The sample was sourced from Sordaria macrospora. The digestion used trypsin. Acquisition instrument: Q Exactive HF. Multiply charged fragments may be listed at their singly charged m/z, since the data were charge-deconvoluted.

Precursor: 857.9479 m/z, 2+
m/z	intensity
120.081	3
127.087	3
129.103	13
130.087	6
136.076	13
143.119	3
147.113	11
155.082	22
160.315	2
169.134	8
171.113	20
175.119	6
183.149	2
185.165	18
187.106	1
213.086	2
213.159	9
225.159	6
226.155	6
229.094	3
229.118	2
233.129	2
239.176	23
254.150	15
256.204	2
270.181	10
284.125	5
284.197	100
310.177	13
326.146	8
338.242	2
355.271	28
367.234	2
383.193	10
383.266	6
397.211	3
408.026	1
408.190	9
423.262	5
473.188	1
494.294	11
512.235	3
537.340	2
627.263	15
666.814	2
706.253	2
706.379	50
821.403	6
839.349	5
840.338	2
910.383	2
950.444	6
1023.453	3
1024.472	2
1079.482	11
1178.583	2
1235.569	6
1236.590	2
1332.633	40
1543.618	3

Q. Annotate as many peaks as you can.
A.
m/z 147.11: y1 +K
m/z 310.18: y2 +Y
m/z 423.26: y3 +L
m/z 494.29: y4 +A
m/z 706.38: y6 +PD
m/z 821.40: y7 +D
m/z 950.44: y8 +E
m/z 1079.48: y9 +E
m/z 1235.57: y11 +GV
m/z 1332.63: y12 +P
m/z 666.81: y12^2+
m/z 171.11: b2 +LG
m/z 284.20: b3 +L
m/z 383.27: b4 +V
m/z 537.34: b6 +PG
m/z 129.10: y1-H2O
m/z 130.09: y1-NH3
m/z 143.12: a2
m/z 256.20: a3
m/z 355.27: a4
m/z 127.09: internal PG-CO
m/z 155.08: internal PG
m/z 185.17: internal LV-CO
m/z 213.09: internal DP
m/z 213.16: internal LV
m/z 229.12: internal VE
m/z 254.15: internal VPG
m/z 270.18: internal GLV
m/z 284.13: internal PDA
m/z 367.23: internal GLVP
m/z 383.19: internal PGVE
m/z 397.21: internal PDAL
m/z 473.19: internal VEED
m/z 512.24: internal PGVEE
m/z 627.26: internal PGVEED
m/z 136.08: immonium Y

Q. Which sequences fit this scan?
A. LGLVPGVEEDPDALYK - 99%

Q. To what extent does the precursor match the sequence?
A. The calculated m/z equals 857.9485; accordingly, the error equals -0.7 ppm.

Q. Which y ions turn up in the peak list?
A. y1, y2, y3, y4, y6, y7, y8, y9, y11 and y12.

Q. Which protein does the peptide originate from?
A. Glutathione S-transferase (SMACR_12864, A0A8S8ZIX0), residues 170 to 185.

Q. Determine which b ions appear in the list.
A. b2, b3, b4 and b6.